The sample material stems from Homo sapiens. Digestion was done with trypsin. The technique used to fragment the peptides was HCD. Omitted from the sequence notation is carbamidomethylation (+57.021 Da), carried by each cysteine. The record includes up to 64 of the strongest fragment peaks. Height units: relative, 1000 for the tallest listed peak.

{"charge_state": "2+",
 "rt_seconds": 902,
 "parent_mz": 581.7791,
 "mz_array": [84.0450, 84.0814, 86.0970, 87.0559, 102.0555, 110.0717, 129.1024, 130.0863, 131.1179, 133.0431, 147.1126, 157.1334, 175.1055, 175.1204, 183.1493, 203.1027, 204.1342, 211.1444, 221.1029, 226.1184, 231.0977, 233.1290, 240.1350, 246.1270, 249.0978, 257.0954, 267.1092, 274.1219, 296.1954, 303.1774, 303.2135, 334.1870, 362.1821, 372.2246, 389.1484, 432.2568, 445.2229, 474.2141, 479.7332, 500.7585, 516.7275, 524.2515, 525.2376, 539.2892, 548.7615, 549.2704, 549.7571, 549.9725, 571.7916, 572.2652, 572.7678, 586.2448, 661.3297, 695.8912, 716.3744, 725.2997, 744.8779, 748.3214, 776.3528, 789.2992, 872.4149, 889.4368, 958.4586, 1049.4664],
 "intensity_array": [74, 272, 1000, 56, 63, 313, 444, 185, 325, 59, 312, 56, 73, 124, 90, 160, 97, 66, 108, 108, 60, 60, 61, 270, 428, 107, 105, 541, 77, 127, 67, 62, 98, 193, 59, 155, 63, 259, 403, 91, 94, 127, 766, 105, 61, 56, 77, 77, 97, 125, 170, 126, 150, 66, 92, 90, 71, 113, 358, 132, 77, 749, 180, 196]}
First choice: ICLDNDERK (confidence 99%)
Molecular formula: C46H79N15O18S; Explained intensity: 53%; Bond coverage: 7 of 8; Source protein: Centromere protein C (CENPC, Q03188); Neutral mass: 1161.544 Da
Ion assignments:
mz,ion
86.0970,L/I immonium
525.2376,y8^2
889.4368,y7
274.1219,b2
129.1024,y1-H2O
776.3528,y6
147.1126,y1
84.0814,K-NH3 immonium
246.1270,a2
1049.4664,y8
130.0863,y1-NH3
432.2568,y3
661.3297,y5
516.7275,y8-NH3^2
872.4149,y7-NH3
84.0450,E-H2O immonium
303.2135,y2
102.0555,E immonium
445.2229,y7^2
389.1484,int. CLD
133.0431,C(cam) immonium
87.0559,N immonium